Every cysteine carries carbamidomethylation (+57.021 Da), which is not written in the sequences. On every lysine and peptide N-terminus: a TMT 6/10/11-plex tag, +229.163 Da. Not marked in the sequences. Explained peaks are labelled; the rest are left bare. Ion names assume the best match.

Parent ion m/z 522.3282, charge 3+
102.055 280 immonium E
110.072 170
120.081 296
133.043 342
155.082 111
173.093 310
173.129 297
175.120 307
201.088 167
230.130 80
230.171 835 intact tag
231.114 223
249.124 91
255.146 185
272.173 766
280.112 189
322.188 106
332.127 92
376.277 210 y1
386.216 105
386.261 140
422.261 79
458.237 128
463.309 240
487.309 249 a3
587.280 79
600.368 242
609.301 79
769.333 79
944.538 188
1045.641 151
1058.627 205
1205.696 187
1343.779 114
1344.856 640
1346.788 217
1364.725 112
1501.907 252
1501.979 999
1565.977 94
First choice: EGVM[Oxidation]VAKK
Match probability: 60%
Observed mass: 1563.963 Da

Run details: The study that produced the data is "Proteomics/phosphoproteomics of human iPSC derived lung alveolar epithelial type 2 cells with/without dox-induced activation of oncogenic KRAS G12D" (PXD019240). The specimen is from Homo sapiens. Sample conditions: strain: iPSC line with NKX2-1 GFP and SFTPC tdTomato reporters; material: iPSC-derived alveolar epithelial type 2 cells; genotype: doxycycline-inducible KRAS G12D in AAVS1; extract: whole proteome; tmt mix: doxycycline vs vehicle. Digestion protease: trypsin. The instrument used was Q Exactive HF-X. Fragment m/z values are singly charged equivalents where a charge could be assigned, and as recorded otherwise.